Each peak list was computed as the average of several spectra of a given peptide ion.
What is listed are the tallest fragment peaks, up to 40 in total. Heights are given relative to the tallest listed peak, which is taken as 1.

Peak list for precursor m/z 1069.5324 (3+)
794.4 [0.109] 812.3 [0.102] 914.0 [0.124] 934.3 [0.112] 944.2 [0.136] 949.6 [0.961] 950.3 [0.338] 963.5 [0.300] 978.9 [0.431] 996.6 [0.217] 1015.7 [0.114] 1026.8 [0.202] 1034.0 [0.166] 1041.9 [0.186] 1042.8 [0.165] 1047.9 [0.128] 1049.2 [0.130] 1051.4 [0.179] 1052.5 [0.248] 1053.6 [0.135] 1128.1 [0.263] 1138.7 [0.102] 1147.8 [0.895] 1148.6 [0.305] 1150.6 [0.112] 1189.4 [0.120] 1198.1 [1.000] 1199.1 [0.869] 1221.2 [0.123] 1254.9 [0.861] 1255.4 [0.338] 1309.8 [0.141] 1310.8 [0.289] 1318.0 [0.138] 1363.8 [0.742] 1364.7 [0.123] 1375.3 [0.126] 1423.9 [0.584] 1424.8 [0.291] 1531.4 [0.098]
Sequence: AMASPLQITPQTATVAFDNVHFEYIEGQK
Certainty: probable
Chemical formula: C144H220N36O45S | Theoretical neutral mass: 3205.5754 Da | Explained intensity: 43% | Residues whose order the peaks leave open: A1-S4, L6-Q7, P10-A13, T14-D18, N19-V20, H21-K29
Fragment annotation:
794.4 [0.109](b_8-H2O) 812.3 [0.102](b_8) 914.0 [0.124](?) 934.3 [0.112](?) 944.2 [0.136](?) 949.6 [0.961](?) 950.3 [0.338](?) 963.5 [0.300](?) 978.9 [0.431](?) 996.6 [0.217](?) 1015.7 [0.114](?) 1026.8 [0.202](?) 1034.0 [0.166](?) 1041.9 [0.186](?) 1042.8 [0.165](?) 1047.9 [0.128](?) 1049.2 [0.130](?) 1051.4 [0.179](?) 1052.5 [0.248](?) 1053.6 [0.135](?) 1128.1 [0.263](?) 1138.7 [0.102](b_11 or y_20-H2O(2+)) 1147.8 [0.895](y_20(2+)) 1148.6 [0.305](?) 1150.6 [0.112](y_9) 1189.4 [0.120](?) 1198.1 [1.000](y_21(2+)) 1199.1 [0.869](?) 1221.2 [0.123](?) 1254.9 [0.861](y_22(2+)) 1255.4 [0.338](?) 1309.8 [0.141](y_23-H2O(2+)) 1310.8 [0.289](b_13) 1318.0 [0.138](?) 1363.8 [0.742](y_11) 1364.7 [0.123](y_11+i) 1375.3 [0.126](y_24(2+)) 1423.9 [0.584](y_25(2+)) 1424.8 [0.291](?) 1531.4 [0.098](?)

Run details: Sample from Rattus norvegicus. Precursor fragmentation: CID. The fragment scans are low resolution (about ±0.5 m/z).